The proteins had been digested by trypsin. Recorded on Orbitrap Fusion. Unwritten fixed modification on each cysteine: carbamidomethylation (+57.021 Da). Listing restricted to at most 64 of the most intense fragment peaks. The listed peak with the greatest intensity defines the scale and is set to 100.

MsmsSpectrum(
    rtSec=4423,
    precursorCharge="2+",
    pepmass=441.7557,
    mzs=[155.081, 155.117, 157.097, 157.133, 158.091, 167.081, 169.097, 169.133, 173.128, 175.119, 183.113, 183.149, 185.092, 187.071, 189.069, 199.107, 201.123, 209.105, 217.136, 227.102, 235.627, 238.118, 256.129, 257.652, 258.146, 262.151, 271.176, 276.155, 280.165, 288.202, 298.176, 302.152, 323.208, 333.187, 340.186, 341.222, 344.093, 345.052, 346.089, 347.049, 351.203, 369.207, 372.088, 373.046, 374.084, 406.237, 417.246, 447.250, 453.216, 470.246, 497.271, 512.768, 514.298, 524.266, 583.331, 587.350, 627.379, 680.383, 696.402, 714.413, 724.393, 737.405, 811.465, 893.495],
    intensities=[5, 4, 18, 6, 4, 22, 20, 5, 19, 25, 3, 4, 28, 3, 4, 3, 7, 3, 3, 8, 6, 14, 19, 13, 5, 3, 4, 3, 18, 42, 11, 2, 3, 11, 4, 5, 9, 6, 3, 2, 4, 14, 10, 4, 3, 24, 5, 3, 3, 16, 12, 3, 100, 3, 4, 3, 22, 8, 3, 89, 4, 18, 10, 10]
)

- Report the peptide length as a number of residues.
  The peptide is 8 residues long.

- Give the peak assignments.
  514.298 is y4 | 714.413 is y6 | 288.202 is y2 | 185.092 is int(PS) | 175.119 is y1 | 406.237 is y7^2 | 627.379 is y5 | 167.081 is int(PS-H2O) | 169.097 is b2 | 173.128 is int(SL-CO) | 256.129 is b3 | 280.165 is int(PSL-H2O) | 157.097 is int(PS-CO) | 238.118 is b3-H2O | 257.652 is y4^2 | 497.271 is y4-NH3 | 298.176 is int(PSL) | 811.465 is y7 | 227.102 is int(PE) | 201.123 is int(SL) | 417.246 is y3 | 340.186 is int(LPE) | 271.176 is y2-NH3 | 158.091 is y1-NH3 | 351.203 is b4-H2O | 696.402 is y6-H2O | 183.113 is int(SL-H2O) | 524.266 is int(PSLPE) | 199.107 is int(PE-CO)

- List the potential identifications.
  APSLPELR (99%)

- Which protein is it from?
  Solute-binding protein SPO1773 (dctP, Q5LSJ5, Ruegeria pomeroyi), residues 313 to 320.